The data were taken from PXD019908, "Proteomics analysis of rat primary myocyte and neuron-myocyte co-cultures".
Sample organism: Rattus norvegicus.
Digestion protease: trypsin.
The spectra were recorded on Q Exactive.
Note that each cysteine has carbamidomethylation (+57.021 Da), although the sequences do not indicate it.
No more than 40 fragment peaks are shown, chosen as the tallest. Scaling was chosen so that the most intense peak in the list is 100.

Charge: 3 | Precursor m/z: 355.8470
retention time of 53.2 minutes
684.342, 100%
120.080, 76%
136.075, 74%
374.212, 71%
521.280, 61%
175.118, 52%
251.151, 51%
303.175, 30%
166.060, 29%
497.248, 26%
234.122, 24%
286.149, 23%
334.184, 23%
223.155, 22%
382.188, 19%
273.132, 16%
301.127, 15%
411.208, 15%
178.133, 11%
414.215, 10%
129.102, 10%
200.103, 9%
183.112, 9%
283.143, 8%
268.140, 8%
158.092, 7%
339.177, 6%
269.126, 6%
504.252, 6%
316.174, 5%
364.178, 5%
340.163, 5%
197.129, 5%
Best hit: MLHYFAQR - 0.99
Modifications: none
Error: -3.2 ppm
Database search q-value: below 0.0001
Taxon: Rattus norvegicus
Neutral mass: 1064.519 Da
Peak labels: y5+ (684.342); immonium F (120.080); immonium Y (136.075); y3+ (374.212); y4+ (521.280); y1+ (175.118); internal LH (251.151); y2+ (303.175); y2-NH3+ (286.149); internal LH-CO (223.155); b3+ (382.188); b4++ (273.132); internal HY (301.127); y6++ (411.208); internal AQ (200.103); y1-NH3+ (158.092); y4-NH3+ (504.252); b3-H2O+ (364.178)